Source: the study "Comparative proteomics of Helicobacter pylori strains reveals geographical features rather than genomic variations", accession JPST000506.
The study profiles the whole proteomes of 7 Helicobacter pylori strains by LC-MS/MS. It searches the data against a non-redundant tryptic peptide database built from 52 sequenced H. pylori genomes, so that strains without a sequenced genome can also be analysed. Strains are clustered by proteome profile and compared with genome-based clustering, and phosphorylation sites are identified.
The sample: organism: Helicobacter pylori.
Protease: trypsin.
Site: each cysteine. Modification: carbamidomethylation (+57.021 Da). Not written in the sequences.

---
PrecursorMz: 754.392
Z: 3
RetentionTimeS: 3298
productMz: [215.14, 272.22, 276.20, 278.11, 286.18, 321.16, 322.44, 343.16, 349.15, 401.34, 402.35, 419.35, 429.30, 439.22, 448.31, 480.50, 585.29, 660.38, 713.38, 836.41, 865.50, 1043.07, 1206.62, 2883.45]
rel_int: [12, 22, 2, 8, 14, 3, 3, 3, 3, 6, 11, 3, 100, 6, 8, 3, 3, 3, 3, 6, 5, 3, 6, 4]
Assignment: HYIEWQIGYDVPIKDKEK (confidence 50%)
Measured neutral mass: 2260.154 Da